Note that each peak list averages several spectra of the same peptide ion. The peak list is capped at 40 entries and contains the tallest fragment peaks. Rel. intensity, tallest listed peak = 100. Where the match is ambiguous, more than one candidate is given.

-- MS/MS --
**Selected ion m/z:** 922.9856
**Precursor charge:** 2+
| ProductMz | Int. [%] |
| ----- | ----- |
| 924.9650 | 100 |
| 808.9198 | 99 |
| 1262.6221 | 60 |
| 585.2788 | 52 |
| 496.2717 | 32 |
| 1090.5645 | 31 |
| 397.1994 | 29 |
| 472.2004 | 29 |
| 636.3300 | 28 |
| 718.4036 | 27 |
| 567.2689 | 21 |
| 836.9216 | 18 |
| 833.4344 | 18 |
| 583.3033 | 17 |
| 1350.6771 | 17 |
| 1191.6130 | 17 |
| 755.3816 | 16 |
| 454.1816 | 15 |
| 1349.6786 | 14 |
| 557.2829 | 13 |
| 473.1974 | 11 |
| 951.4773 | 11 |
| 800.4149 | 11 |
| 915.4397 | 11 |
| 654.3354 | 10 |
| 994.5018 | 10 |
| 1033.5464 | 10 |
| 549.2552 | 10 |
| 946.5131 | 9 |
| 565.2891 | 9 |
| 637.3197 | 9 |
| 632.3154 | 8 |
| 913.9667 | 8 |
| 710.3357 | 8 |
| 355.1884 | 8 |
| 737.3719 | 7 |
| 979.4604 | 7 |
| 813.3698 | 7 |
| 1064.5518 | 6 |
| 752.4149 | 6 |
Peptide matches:
  DLPAVSATGSIDPFVEVK (confident, 99%)
Mods: none
Formula: C83H133N19O28
Theoretical neutral mass: 1843.9567 Da
Explained intensity: 52%
Cleavages seen: 10 of 17
Stretches of unproven order: D1-L2, P3-A4, P13-K18
Peak identities:
| m/z | ion |
|---|---|
| 718.4036 | y6 |
| 833.4344 | y7 +D |
| 946.5131 | y8 +I |
| 1033.5464 | y9 +S |
| 1090.5645 | y10 +G |
| 1191.6130 | y11 +T |
| 1349.6786 | y13 +SA |
| 808.9198 | y16(2+) +PAV |
| 397.1994 | b4 |
| 496.2717 | b5 +V |
| 583.3033 | b6 +S |
| 654.3354 | b7 +A |
| 755.3816 | b8 +T |
| 800.4149 | y16-17(2+) |
| 565.2891 | b6-18 |
| 636.3300 | b7-18 |
| 737.3719 | b8-18 |
| 994.5018 | b11-18 |
| 913.9667 | prec-18(2+) |
| 355.1884 | internal PAVS |
| 1350.6771 | y13 iso1 |

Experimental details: Sampled organism(s): Zea mays. Frag. method: CID.